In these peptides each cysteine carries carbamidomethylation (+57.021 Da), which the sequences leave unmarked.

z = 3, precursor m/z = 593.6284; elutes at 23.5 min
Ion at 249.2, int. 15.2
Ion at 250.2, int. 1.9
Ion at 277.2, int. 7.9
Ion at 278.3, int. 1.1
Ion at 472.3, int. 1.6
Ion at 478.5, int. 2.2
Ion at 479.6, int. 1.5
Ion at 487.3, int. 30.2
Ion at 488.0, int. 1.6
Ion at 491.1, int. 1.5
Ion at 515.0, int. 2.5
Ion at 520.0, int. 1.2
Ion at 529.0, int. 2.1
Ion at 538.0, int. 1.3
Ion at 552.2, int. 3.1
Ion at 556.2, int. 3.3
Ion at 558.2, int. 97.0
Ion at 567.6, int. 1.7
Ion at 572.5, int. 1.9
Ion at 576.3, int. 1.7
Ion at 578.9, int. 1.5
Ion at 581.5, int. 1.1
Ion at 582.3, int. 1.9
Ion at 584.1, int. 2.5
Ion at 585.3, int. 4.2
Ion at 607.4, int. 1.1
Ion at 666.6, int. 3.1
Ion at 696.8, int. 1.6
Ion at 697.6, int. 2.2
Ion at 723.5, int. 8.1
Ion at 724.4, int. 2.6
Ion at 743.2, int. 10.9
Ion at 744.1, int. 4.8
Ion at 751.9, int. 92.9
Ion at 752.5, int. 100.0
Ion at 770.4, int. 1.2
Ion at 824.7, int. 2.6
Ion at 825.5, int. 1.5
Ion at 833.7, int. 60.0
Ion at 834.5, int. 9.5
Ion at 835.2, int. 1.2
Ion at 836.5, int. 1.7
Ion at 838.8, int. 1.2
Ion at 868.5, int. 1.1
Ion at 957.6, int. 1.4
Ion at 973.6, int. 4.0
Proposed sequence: IYGNTQHEIFNESVK [0.98]
Modified residues: none; Error: -0.1 ppm; Cleavages seen: 5 of 14; Stretches of unproven order: G3-N4, T5-Q6, H7-I9, F10-K15
Fragment matches: 558.2 = y5-H2O; 751.9 = y13^2; 833.7 = y14^2; 249.2 = a2; 743.2 = y13-H2O^2 or y13-NH3^2; 723.5 = y12^2 or y6; 277.2 = b2; 556.2 = y14^3; 552.2 = y9^2; 666.6 = y11^2; 529.0 = b9^2

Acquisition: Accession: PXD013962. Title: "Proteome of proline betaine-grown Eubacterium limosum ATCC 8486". In terms of species, the sample is from Eubacterium limosum. Sample details: strain: ATCC 8486; material: cells; medium: defined medium with 50 mM proline betaine; treatment: growth substrate proline betaine. Proteins were proteolysed with trypsin. Recorded on Orbitrap Fusion. Fragment tolerance: 0.5 m/z.